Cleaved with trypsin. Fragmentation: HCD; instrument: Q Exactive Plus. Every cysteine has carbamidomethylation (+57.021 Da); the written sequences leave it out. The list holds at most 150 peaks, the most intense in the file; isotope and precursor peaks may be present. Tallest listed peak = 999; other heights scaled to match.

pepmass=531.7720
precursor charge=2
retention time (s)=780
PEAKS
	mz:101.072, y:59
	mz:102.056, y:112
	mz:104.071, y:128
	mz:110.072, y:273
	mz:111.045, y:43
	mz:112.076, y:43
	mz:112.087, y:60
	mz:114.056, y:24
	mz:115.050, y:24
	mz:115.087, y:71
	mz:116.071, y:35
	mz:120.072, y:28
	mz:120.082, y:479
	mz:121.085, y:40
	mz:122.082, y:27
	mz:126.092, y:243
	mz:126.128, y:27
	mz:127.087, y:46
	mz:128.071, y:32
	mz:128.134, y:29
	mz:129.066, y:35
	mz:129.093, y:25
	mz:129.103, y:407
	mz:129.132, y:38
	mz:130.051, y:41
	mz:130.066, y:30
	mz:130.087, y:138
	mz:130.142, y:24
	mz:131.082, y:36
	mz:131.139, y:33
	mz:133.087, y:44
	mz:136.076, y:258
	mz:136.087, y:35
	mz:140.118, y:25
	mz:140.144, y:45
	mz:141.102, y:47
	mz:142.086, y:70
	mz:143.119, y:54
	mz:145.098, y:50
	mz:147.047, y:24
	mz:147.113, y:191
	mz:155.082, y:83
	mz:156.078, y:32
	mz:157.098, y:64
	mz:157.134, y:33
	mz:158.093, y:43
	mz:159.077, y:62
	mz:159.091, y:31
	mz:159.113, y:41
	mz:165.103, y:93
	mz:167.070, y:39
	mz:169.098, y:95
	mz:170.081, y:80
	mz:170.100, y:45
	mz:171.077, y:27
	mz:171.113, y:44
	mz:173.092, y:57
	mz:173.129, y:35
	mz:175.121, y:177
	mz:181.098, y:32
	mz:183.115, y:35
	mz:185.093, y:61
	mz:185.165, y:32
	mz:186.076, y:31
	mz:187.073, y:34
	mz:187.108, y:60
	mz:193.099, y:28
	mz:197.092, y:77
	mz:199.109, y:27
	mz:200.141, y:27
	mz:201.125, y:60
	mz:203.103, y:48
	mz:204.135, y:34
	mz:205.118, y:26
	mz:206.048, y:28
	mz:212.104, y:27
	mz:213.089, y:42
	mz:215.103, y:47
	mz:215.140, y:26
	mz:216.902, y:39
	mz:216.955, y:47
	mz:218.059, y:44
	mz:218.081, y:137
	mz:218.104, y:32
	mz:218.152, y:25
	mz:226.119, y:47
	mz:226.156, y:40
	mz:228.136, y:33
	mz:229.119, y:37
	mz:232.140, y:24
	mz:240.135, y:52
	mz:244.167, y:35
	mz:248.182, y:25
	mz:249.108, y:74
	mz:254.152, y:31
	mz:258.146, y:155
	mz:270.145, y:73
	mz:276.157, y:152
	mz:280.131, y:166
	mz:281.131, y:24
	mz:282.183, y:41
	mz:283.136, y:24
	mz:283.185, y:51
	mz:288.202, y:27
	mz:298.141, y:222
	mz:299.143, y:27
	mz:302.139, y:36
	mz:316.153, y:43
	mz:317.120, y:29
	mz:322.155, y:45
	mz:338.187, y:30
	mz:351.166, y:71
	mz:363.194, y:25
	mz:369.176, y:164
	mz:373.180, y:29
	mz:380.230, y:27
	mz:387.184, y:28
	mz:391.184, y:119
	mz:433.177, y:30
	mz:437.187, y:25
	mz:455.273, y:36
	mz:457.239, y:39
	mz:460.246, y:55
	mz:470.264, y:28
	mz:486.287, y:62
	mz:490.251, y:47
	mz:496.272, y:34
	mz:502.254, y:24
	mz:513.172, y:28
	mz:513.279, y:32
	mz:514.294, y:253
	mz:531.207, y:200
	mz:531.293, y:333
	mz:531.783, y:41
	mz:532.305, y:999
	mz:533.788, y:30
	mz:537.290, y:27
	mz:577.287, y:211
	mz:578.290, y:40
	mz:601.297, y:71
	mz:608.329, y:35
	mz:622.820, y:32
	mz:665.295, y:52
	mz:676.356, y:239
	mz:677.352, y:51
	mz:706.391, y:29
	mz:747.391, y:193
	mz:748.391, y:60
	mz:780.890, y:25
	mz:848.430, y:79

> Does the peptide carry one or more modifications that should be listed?
Reportable modification: yes; acetylation on the N-terminus.

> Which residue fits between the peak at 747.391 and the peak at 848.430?
Subtraction gives 101.039, which matches the residue mass of threonine (T) (101.048).

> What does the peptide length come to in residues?
10 residues long.

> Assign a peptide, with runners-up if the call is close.
[+42.0106]-ATTAVSVDEK, probability 99%

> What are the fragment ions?
102.056 -> imm E | 114.056 -> b1 | 129.103 -> y1-H2O | 130.087 -> y1-NH3 | 147.113 -> y1 | 187.108 -> a2 | 197.092 -> b2-H2O | 215.103 -> b2 | 258.146 -> y2-H2O | 276.157 -> y2 | 298.141 -> b3-H2O | 299.143 -> b3-H2O+i | 302.139 -> SVD internal | 316.153 -> b3 | 369.176 -> b4-H2O | 373.180 -> y3-H2O | 387.184 -> b4 | 391.184 -> y3 | 490.251 -> y4 | 577.287 -> y5 | 578.290 -> y5+i | 676.356 -> y6 | 677.352 -> y6+i | 747.391 -> y7 | 748.391 -> y7+i | 848.430 -> y8